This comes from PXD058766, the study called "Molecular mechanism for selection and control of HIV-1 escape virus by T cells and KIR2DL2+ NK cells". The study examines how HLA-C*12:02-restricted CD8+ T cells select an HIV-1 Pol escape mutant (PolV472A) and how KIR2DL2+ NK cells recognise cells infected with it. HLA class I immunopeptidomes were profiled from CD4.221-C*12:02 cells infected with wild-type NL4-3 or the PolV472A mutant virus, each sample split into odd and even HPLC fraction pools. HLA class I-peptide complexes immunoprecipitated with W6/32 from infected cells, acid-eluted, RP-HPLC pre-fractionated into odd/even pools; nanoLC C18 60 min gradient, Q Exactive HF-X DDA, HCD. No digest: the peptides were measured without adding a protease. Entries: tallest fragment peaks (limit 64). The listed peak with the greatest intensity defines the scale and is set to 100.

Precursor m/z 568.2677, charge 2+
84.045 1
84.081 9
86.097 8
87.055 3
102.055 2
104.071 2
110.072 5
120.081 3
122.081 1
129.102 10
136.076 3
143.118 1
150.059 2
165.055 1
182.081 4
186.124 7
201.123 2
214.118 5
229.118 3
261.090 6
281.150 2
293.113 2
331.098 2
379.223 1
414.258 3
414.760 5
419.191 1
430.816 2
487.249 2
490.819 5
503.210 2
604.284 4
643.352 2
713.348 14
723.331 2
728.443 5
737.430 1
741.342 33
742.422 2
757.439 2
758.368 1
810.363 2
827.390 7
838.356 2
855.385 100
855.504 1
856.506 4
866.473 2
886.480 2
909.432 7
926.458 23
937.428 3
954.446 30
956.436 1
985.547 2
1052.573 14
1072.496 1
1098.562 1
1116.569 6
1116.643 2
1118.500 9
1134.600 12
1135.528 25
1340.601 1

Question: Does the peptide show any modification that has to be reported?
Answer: None.

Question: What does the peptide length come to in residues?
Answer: Number of residues: 9.

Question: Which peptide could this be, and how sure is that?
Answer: SSRSWHNVY, 0.99

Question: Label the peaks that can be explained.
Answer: 87.055 (Imm-N), 110.072 (Imm-H), 136.076 (Imm-Y), 182.081 (y1), 186.124 (int(NV-28)), 214.118 (int(NV)), 281.150 (y2), 419.191 (b7-18^2), 604.284 (b5), 713.348 (a6), 723.331 (b6-18), 741.342 (b6), 827.390 (a7), 838.356 (b7-17), 855.385 (b7), 926.458 (a8), 937.428 (b8-17), 954.446 (b8), 1135.528 (precursor)

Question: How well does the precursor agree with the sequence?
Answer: Calculation gives m/z 568.2676, hence an error of +0.2 ppm.

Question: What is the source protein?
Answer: Spectrin beta chain, non-erythrocytic 1 (SPTBN1, Q01082, Homo sapiens), residues 2218 to 2226.

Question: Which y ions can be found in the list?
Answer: y1 and y2.

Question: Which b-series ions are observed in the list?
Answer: b5, b6, b7 and b8.